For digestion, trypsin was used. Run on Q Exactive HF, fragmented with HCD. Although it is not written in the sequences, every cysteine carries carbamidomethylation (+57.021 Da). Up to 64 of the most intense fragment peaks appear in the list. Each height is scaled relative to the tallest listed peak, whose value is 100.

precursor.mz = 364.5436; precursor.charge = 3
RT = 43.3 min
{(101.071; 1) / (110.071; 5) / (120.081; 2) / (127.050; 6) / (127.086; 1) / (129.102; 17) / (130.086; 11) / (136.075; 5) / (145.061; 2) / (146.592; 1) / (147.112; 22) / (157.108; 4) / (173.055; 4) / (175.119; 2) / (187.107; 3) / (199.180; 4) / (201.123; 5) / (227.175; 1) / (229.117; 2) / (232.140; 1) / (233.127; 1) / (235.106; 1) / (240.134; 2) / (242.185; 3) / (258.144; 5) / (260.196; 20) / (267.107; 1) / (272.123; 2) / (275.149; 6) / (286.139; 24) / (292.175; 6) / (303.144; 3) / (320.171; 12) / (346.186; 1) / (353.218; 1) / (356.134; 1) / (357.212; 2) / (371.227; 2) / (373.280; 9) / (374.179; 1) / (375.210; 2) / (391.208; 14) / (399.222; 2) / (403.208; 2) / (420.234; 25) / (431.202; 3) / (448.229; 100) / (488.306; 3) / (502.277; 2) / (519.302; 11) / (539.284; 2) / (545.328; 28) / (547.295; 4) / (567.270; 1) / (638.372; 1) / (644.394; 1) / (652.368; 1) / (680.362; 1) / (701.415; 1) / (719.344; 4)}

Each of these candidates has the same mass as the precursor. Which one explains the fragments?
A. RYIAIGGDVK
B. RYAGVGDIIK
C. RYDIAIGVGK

Answer: B, RYAGVGDIIK. Number of matched b and y ions: 2 for A, 12 for B and 2 for C.

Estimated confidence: 99%
Fragment ions: y1-18 129.102 | y1-17 130.086 | immonium Y 136.075 | internal GD-28 145.061 | y1 147.112 | internal GD 173.055 | internal II-28 199.180 | internal DI-28 201.123 | internal II 227.175 | internal DI 229.117 | internal YA 235.106 | y2-18 242.185 | y2 260.196 | internal VGD 272.123 | internal GDI 286.139 | a2 292.175 | b2-17 303.144 | b2 320.171 | y3 373.280 | b3-17 374.179 | b3 391.208 | internal GDII 399.222 | a4 420.234 | b4-17 431.202 | b4 448.229 | y4 488.306 | a5 519.302 | y5 545.328 | b5 547.295 | y6 644.394 | y7 701.415 | b7 719.344